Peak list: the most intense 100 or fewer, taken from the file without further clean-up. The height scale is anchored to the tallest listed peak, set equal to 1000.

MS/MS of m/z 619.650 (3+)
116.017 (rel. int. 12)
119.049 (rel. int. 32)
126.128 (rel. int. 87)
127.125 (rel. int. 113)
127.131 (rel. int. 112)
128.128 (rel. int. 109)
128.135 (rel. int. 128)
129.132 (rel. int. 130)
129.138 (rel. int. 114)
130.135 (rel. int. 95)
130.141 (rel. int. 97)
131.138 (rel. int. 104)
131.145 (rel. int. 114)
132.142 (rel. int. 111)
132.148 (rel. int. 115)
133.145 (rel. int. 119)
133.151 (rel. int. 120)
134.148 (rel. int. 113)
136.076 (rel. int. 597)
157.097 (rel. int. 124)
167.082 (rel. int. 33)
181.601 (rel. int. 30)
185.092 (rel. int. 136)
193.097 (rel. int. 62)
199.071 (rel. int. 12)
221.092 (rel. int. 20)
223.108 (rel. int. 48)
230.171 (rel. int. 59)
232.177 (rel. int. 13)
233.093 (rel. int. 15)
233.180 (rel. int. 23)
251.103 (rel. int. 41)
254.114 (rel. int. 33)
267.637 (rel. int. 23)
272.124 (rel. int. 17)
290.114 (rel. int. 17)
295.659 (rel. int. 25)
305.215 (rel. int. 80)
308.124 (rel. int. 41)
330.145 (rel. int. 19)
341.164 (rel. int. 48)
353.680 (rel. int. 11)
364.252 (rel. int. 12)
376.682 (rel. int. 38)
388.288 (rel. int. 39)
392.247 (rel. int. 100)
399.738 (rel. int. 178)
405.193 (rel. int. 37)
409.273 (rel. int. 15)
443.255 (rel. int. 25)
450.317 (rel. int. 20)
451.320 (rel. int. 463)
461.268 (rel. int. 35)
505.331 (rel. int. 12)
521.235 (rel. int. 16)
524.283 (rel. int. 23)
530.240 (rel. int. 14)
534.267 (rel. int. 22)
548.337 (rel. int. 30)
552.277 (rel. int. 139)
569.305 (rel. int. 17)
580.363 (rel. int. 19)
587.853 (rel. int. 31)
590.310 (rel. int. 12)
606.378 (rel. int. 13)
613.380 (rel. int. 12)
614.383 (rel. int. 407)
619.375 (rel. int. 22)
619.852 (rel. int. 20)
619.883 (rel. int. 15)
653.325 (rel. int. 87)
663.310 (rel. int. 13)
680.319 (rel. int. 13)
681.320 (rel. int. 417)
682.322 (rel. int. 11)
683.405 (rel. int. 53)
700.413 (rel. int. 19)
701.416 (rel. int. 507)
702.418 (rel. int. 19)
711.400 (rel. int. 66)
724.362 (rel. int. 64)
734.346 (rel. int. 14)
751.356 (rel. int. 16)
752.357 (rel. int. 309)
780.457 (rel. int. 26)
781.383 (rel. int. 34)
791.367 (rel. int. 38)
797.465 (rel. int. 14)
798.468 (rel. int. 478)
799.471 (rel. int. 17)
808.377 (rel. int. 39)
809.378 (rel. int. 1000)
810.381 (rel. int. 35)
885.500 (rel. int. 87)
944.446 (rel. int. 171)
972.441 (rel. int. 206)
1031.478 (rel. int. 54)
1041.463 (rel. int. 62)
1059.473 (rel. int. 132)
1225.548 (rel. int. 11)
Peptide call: [+304.2071]-SC[+57.0215]EAGYSPSYK[+304.2071], probability 99%
PTMs: a TMTpro tag on the N-terminus, carbamidomethylation on C2 and a TMTpro tag on K11; Elemental formula: C69[13C]14H127N15[15N]4O26S; Calculated monoisotopic mass: 1855.9271 Da; Share of listed intensity explained: 89%; Backbone bonds with an ion: 10 of 10; Protein: Cathepsin B (Ctsb, P10605); Location: 210-220; Observed mass: 1855.928 Da; Order taken from the database: none
Identified fragments:
reporter	126.128
reporter	127.125
reporter	127.131
reporter	128.128
reporter	128.135
reporter	129.132
reporter	129.138
reporter	130.135
reporter	130.141
reporter	131.138
reporter	131.145
reporter	132.142
reporter	132.148
reporter	133.145
reporter	133.151
reporter	134.148
Y immonium	136.076
int. SP-CO	157.097
int. SP-H2O	167.082
int. SP	185.092
int. GY-CO	193.097
int. GY	221.092
int. YS-CO	223.108
int. YS-H2O	233.093
int. YS	251.103
int. SPS-H2O	254.114
int. SPS	272.124
int. GYS-H2O	290.114
intact tag	305.215
int. GYS	308.124
a1	364.252
b1	392.247
y4^2+	399.738
y5^2+	443.255
y1	451.320
a2	524.283
b2-H2O	534.267
b2	552.277
y2	614.383
b3-H2O	663.310
b3	681.320
b3 M+1	682.322
y3-H2O	683.405
y3	701.416
y3 M+1	702.418
a4	724.362
b4-H2O	734.346
b4	752.357
y4-H2O	780.457
a5	781.383
b5-H2O	791.367
y4	798.468
y4 M+1	799.471
b5	809.378
b5 M+1	810.381
y5	885.500
a6	944.446
b6	972.441
a7	1031.478
b7-H2O	1041.463
b7	1059.473
b9-H2O	1225.548

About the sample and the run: Origin (species): Mus musculus. Sample details: multiplex: pooled TMTpro-16plex channels of mixed experimental conditions. The protease used was trypsin. Data were collected with HCD fragmentation on Orbitrap Eclipse.